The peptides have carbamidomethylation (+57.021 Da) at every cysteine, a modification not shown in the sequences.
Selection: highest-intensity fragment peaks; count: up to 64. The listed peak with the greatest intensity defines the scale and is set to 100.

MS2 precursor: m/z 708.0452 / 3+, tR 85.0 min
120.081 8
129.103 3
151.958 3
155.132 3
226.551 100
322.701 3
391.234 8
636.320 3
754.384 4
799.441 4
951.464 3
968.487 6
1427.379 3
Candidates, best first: {"IIHPPSPGIEIDVDTFPFK": 0.60, "something unlisted": 0.40}
Neutral mass: 2121.114 Da
Marked peaks:
mz,ion
391.234,y3 +PFK
754.384,y6 +DTF
968.487,y8 +DV
799.441,b8
129.103,y1-H2O
951.464,y8-NH3
120.081,imm. F

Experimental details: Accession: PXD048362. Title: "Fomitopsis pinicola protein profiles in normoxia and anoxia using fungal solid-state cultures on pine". This sample is of Fomitopsis pinicola origin. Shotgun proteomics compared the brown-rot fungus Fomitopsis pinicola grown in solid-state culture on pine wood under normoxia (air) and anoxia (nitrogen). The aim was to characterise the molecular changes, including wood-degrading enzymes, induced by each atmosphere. Peptides were generated by digestion with trypsin. Mass spectrometer used: Orbitrap Exploris 480.